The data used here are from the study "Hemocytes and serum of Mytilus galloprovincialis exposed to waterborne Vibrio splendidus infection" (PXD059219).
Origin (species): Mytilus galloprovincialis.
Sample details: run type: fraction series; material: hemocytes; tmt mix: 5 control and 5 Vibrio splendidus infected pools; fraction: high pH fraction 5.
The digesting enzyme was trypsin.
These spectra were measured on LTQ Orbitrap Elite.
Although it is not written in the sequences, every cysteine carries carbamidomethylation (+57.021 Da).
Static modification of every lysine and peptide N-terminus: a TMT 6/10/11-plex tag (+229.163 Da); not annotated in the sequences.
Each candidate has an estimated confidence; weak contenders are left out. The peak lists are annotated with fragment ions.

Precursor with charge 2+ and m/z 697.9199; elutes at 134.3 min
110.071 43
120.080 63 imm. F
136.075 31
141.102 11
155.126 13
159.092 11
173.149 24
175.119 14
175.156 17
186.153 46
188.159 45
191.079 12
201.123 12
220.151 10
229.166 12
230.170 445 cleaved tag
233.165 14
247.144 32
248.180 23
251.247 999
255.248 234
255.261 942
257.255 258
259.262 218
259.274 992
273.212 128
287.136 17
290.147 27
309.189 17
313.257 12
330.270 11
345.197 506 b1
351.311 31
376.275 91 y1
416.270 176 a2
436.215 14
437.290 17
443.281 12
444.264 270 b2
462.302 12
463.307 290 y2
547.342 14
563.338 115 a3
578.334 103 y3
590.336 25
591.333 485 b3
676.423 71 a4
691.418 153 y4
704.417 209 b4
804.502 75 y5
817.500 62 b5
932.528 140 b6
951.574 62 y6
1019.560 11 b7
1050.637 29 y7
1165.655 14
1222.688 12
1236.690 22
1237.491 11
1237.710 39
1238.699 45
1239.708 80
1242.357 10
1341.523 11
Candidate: DVFILDSK
Est. probability: 99%
Elemental formula: C59[13C]8H109N11[15N]2O18 | Calculated mass: 1393.8223 Da | Precursor error: +2.1 ppm | Protein's organism: Mytilus galloprovincialis | Precursor neutral mass: 1393.825 Da | Residues whose order the peaks leave open: none